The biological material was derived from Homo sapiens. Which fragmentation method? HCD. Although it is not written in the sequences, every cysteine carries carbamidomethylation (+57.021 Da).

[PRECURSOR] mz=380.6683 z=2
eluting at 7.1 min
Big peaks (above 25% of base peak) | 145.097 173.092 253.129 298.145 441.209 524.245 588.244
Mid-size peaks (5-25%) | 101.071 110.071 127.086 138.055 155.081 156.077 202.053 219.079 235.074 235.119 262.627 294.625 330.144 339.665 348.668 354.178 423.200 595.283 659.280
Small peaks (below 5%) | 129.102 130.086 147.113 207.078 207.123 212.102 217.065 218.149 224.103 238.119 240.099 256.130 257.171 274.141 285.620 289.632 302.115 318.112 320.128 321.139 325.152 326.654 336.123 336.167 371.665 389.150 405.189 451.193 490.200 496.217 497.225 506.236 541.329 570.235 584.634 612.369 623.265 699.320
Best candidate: TAM[+15.9949]STPH, 99%
Mods: oxidation on M3
Calculated monoisotopic mass: 759.3221 Da
Share of listed intensity explained: 88%
Protein match: Moesin (MSN, P26038)
Protein positions: 465-471
Protein's organism: Homo sapiens
Order taken from the database: none
Matched peaks:
156.077 → y1+
253.129 → y2+
354.178 → y3+
441.209 → y4+
588.244 → y5+
294.625 → y5++
659.280 → y6+
330.144 → y6++
173.092 → b2+
320.128 → b3+
235.119 → y2-H2O+
336.167 → y3-H2O+
423.200 → y4-H2O+
212.102 → y4-H2O++
524.245 → y5-CH4SO+
570.235 → y5-H2O+
262.627 → y5-CH4SO++
285.620 → y5-H2O++
595.283 → y6-CH4SO+
298.145 → y6-CH4SO++
321.139 → y6-H2O++
155.081 → b2-H2O+
256.130 → b3-CH4SO+
302.115 → b3-H2O+
389.150 → b4-H2O+
490.200 → b5-H2O+
145.097 → a2+
348.668 → p-CH4SO++
371.665 → p-H2O++
207.078 → internal M[+15.9949]S-CO
217.065 → internal M[+15.9949]S-H2O
219.079 → internal AM[+15.9949]
235.074 → internal M[+15.9949]S
318.112 → internal M[+15.9949]ST-H2O
336.123 → internal M[+15.9949]ST
110.071 → immonium H